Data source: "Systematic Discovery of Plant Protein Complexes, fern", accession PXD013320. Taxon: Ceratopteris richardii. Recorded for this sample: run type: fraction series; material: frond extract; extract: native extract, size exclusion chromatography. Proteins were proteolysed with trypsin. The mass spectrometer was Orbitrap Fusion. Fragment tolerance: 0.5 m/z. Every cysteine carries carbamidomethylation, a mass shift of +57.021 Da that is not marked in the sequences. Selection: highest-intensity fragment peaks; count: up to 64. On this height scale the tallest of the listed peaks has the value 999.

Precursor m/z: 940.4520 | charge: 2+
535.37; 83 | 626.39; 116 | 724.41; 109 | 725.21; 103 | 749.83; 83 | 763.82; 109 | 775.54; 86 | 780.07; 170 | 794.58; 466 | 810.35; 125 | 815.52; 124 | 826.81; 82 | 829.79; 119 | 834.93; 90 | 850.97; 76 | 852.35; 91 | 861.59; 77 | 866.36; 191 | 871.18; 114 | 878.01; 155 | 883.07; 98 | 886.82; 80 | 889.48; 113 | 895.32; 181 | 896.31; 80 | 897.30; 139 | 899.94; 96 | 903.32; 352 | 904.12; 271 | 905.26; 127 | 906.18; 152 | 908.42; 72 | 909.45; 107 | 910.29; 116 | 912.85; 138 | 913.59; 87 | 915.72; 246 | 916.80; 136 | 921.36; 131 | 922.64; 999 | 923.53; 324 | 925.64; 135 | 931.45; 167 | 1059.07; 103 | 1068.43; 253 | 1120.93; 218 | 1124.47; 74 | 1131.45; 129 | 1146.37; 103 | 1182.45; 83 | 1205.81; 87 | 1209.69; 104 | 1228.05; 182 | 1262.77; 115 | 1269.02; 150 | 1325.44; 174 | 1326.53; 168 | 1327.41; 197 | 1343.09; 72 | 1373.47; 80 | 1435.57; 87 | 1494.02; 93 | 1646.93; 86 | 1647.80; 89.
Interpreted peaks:
535.37  y5
866.36  y8
1068.43  y10
1325.44  y13
1646.93  b16
1435.57  y14-H2O
794.58  b8-H2O
931.45  precursor-H2O 2+
1326.53  y13 isotope
1647.80  b16 isotope
Candidate: LAELQGSLSDAM(ox)IDADSK (confidence 90%)
Modified residues: oxidation on M12; Elemental formula: C77H130N20O32S; Precursor error: +0.7 ppm; Intensity explained: 18%; Backbone bonds with an ion: 5 of 17; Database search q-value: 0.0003; Protein match: Uncharacterized protein (KP509_04G021100, A0A8T2UXX3); Residues whose order the peaks leave open: L1-Q5, G6-L8, S9-D10, A11-I13, D14-D16, S17-K18